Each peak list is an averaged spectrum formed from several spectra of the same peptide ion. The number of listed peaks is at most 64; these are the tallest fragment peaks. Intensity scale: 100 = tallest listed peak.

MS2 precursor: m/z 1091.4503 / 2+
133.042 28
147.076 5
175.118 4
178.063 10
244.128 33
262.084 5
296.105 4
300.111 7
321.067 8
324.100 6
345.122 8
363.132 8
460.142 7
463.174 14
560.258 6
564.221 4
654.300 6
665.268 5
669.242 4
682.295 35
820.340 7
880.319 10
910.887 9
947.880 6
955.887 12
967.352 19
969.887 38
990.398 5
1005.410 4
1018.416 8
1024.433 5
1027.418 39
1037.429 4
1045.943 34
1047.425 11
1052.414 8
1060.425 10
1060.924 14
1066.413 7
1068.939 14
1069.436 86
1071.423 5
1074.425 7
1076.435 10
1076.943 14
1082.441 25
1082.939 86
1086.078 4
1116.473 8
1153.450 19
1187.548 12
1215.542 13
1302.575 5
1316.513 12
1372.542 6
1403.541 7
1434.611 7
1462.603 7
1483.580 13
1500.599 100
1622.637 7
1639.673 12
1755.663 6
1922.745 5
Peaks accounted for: Imm-C(cam) at 133.042, y1 at 147.076, y2 at 244.128, TC(cam) internal at 262.084, C(cam)Y-CO internal at 296.105, C(cam)C(cam) internal at 321.067, C(cam)Y internal at 324.100, b3-H2O at 345.122, b3 at 363.132, y4 at 560.258, a5 at 654.300, b5-NH3 at 665.268, b5 at 682.295, y13-NH3^2 at 820.340, y6 at 880.319, y7 at 967.352, b15^2 at 969.887, y15^2 at 990.398, b16^2 at 1018.416, y8 at 1066.413, precursor-H2O^2 at 1082.441, precursor-NH3^2 at 1082.939, b9 at 1116.473, y9 at 1153.450, a10 at 1187.548, b10 at 1215.542, b11 at 1302.575, y10 at 1316.513, y11 at 1403.541, a12 at 1434.611, b12 at 1462.603, y12-NH3 at 1483.580, y12 at 1500.599, b13 at 1622.637, y13-NH3 at 1639.673
Top hit: TTC(cam)YRPSYSVSC(cam)C(cam)C(cam)RPQ
Conf.: 0.99
PTMs: carbamidomethylation on C3, carbamidomethylation on C12, carbamidomethylation on C13 and carbamidomethylation on C14 | Monoisotopic mass: 2180.8860 Da | Protein: Keratin-associated protein 4-8 (KRTAP4-8, Q9BYQ9) | Protein positions: 37-53

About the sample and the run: Species of origin: Homo sapiens. Fragmentation: HCD.